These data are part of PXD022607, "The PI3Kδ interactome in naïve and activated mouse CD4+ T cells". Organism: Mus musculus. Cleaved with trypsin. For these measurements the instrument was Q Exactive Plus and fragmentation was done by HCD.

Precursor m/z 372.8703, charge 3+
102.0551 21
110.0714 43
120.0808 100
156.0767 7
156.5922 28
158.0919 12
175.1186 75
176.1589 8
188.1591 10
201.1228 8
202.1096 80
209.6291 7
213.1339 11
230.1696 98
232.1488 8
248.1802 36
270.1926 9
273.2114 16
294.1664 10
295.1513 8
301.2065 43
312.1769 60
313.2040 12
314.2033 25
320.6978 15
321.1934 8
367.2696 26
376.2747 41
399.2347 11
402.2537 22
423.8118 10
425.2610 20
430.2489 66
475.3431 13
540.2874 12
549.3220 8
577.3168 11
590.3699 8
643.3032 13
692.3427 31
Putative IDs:
- (+229.16)-AEFDIHR (very strong, 99%)
Share of listed intensity explained: 66%
Backbone bonds with an ion: 6 of 6
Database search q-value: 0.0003
Order not fixed by the main ion series: none
Fragment matches:
| m/z | ion |
|---|---|
| 175.1186 | y1 |
| 312.1769 | y2 |
| 156.5922 | y2^2+ |
| 425.2610 | y3 |
| 213.1339 | y3^2+ |
| 540.2874 | y4 |
| 301.2065 | b1 |
| 430.2489 | b2 |
| 577.3168 | b3 |
| 692.3427 | b4 |
| 158.0919 | y1-NH3 |
| 294.1664 | y2-H2O |
| 295.1513 | y2-NH3 |
| 273.2114 | a1 |
| 402.2537 | a2 |
| 549.3220 | a3 |
| 102.0551 | imm E |
| 110.0714 | imm H |
| 120.0808 | imm F |
| 230.1696 | intact tag |